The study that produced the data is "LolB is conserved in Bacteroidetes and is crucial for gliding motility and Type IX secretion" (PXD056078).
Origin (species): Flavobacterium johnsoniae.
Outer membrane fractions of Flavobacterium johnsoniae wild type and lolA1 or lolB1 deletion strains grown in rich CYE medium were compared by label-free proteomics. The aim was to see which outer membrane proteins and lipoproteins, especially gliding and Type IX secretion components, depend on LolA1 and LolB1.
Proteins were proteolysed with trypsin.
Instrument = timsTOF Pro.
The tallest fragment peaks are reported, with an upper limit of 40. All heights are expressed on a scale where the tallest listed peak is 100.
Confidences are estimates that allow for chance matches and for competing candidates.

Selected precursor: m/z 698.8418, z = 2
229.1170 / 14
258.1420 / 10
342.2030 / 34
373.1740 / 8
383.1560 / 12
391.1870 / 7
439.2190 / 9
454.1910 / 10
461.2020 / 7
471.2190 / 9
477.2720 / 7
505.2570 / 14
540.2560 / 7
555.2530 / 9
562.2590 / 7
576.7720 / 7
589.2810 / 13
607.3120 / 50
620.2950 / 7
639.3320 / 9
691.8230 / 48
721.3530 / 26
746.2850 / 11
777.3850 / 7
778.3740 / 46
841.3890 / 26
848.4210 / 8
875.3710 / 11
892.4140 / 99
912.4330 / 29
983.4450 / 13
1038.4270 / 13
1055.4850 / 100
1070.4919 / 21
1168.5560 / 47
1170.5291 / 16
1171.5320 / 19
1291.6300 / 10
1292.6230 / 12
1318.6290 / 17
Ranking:
- DILYNGNPAYEK, 99%
Mods: none | Molecular formula: C63H93N15O21 | Calculated monoisotopic mass: 1395.6670 Da | Mass error: +1.4 ppm | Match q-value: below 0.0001 | Measured neutral mass: 1395.669 Da | Order taken from the database: D1-I2, P8-A9, Y10-K12
Peak labels: 439.2190 is y3+; 607.3120 is y5+; 721.3530 is y6+; 778.3740 is y7+; 892.4140 is y8+; 1055.4850 is y9+; 1168.5560 is y10+; 229.1170 is b2+; 342.2030 is b3+; 505.2570 is b4+; 258.1420 is y2-H2O+; 477.2720 is a4+; 461.2020 is int(PAYE)